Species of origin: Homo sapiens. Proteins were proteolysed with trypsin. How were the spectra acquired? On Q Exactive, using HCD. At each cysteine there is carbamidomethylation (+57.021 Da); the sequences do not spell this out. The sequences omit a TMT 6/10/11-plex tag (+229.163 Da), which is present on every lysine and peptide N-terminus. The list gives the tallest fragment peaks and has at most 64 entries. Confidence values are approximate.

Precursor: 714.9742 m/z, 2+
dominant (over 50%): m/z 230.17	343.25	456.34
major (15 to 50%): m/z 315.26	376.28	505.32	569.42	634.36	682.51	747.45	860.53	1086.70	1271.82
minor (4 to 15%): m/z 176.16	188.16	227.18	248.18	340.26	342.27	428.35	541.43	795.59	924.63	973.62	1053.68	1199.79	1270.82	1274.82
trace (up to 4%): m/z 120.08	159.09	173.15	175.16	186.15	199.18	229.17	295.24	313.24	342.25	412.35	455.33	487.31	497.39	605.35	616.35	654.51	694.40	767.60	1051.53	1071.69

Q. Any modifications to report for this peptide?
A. The answer is no.

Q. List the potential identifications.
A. ILLLLEEK
Certainty: secure, 99%
Runners-up: none

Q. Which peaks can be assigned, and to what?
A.
m/z 199.18: LL-CO internal
m/z 227.18: LL internal
m/z 230.17: cleaved tag
m/z 315.26: a1+
m/z 340.26: LLL internal
m/z 343.25: b1+
m/z 376.28: y1+
m/z 428.35: a2+
m/z 456.34: b2+
m/z 487.31: y6++
m/z 505.32: y2+
m/z 541.43: a3+
m/z 569.42: b3+
m/z 616.35: y3-H2O+
m/z 634.36: y3+
m/z 654.51: a4+
m/z 682.51: b4+
m/z 747.45: y4+
m/z 767.60: a5+
m/z 795.59: b5+
m/z 860.53: y5+
m/z 924.63: b6+
m/z 973.62: y6+
m/z 1053.68: b7+
m/z 1086.70: y7+

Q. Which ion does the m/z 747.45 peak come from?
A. m/z 747.45 is labelled y4+, which refers to the last 4 residues (LEEK), charge 1+.

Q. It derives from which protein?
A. A-kinase anchor protein 13 (AKAP13, Q12802), residues 2372 to 2379.

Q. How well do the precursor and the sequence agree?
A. Compared with the calculated m/z (714.9757), the error amounts to -2.1 ppm.

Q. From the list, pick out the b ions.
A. b1, b2, b3, b4, b5, b6 and b7.